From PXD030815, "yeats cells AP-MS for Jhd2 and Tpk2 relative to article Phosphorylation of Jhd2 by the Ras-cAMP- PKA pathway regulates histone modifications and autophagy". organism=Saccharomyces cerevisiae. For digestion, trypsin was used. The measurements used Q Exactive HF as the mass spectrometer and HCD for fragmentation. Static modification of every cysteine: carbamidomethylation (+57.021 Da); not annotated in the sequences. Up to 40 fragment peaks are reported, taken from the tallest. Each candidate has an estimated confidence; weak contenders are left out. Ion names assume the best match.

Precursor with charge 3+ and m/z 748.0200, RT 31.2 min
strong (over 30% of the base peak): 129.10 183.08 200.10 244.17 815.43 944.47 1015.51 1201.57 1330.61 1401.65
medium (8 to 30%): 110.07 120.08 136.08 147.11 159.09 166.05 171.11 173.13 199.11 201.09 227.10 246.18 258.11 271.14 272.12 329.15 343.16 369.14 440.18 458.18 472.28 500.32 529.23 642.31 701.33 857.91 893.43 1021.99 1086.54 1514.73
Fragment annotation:
y1: 147.11
y2: 244.17
y5: 500.32
y8: 815.43
y9: 944.47
y10: 1015.51
y11: 1086.54
y12: 1201.57
y13: 1330.61
y14: 1401.65
y14++: 701.33
y15: 1514.73
y17++: 857.91
y18++: 893.43
y21++: 1021.99
b2: 200.10
b3: 271.14
y1-H2O: 129.10
b2-NH3: 183.08
b4-NH3: 369.14
b5-NH3: 440.18
int(AE): 201.09
int(ADA): 258.11
int(AAE): 272.12
int(ADAA): 329.15
int(AAAE): 343.16
Likeliest peptide: AQADAAAEIAEDAAEAEDAGKPK, probability 0.99
PTMs: none; Formula: C92H148N26O39; Explained intensity: 74%; Bonds covered: 15 of 22; Specificity: one end was not made by the enzyme; Residues the ladder does not order: A1-Q2, D4-A5, A7-E8, A16-D18, A19-K21